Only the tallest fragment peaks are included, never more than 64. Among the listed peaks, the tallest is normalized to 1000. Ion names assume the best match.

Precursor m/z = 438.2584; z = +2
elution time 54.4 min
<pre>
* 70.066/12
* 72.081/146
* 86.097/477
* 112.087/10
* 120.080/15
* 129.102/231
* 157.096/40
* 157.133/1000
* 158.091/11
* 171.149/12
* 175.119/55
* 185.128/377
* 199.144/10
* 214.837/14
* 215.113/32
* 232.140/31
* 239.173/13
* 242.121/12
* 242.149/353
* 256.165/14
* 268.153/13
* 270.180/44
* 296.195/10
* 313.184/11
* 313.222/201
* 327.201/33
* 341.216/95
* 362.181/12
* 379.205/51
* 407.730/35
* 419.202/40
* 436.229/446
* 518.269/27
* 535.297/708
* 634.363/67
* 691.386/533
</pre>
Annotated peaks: a2 (157.133), y5 (535.297), y7 (691.386), immonium L/I (86.097), y4 (436.229), b2 (185.128), b3 (242.149), internal-GV-CO (129.102), a4 (313.222), immonium V (72.081), b4 (341.216), y6 (634.363), y1 (175.119), y3 (379.205), internal-LGV (270.180), y4-NH3 (419.202), internal-GV (157.096), y2-NH3 (215.113), y2 (232.140), y5-NH3 (518.269), immonium F (120.080), internal-GVV (256.165), y5 2+ (268.153), y3-NH3 (362.181), internal-VV-CO (171.149), internal-GVVG (313.184), y1-NH3 (158.091), internal-VV (199.144), immonium R-NH3 (112.087)
Candidate: ALGVVGFGR, probability 0.99
Calculated monoisotopic mass: 874.5025 Da
Precursor error: -0.3 ppm
Backbone bonds with an ion: 7 of 8
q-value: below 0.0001
From protein: D-3-phosphoglycerate dehydrogenase (100116297, A0A7M7G255)
Order taken from the database: A1-L2

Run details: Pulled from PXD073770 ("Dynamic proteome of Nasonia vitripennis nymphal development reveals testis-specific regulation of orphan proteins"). The specimen is from Nasonia vitripennis. Digest: trypsin. Acquisition instrument: Q Exactive HF.